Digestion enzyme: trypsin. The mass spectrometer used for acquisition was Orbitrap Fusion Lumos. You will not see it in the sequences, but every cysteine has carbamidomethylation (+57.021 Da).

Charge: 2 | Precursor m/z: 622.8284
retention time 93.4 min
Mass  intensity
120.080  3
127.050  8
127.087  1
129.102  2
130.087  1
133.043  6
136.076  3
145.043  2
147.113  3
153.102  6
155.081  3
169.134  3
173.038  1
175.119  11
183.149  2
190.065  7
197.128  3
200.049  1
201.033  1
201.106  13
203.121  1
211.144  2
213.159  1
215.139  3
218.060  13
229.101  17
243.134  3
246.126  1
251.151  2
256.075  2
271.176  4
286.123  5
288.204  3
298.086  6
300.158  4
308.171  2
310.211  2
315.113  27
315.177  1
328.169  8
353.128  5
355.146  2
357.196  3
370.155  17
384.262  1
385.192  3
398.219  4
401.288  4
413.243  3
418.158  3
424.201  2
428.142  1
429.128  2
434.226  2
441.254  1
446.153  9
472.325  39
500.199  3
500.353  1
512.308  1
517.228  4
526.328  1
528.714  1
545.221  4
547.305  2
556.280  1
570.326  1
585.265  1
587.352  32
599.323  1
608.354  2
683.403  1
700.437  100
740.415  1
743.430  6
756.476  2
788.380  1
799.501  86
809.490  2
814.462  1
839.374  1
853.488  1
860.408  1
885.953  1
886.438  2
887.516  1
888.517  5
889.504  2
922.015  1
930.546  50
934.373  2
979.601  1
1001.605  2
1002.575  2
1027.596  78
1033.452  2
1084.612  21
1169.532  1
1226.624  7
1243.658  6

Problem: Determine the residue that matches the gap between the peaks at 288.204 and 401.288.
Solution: The difference is 113.084, which corresponds to leucine or isoleucine (L/I), residue mass 113.084.

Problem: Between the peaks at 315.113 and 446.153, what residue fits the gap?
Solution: Observed difference: 131.040. Matching residue: methionine (M). Residue mass: 131.040.

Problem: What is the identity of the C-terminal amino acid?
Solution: That is arginine (R).

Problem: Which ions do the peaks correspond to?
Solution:
175.12 y1
288.20 y2
401.29 y3
472.33 y4
587.35 y5
700.44 y6
799.50 y7
930.55 y8
1027.60 y9
1084.61 y10
218.06 b2
315.11 b3
446.15 b4
545.22 b5
271.18 y2-NH3
384.26 y3-NH3
570.33 y5-NH3
683.40 y6-NH3
200.05 b2-H2O
428.14 b4-H2O
133.04 a1
190.07 a2
418.16 a4
517.23 a5
127.09 internal GP-CO
155.08 internal GP
201.11 internal PM-CO
213.16 internal VL
229.10 internal PM
286.12 internal GPM
300.16 internal LDA
328.17 internal PMV
385.19 internal GPMV
413.24 internal LDAL
441.25 internal PMVL
556.28 internal PMVLD

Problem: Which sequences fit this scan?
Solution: CGPMVLDALIR, near certain

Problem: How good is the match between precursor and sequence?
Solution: Against the calculated m/z of 622.8281, the error is +0.4 ppm.

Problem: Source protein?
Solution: Succinate dehydrogenase [ubiquinone] iron-sulfur subunit, mitochondrial (g.18383, A0A1B6GN00, Cuerna arida), residues 32 to 42; the same sequence is also encoded elsewhere (other genes: 1).

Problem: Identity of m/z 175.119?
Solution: The peak at m/z 175.119 is the ion y1, which here means the last residue (R), charge 1+.

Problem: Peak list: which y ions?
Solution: y1, y2, y3, y4, y5, y6, y7, y8, y9 and y10.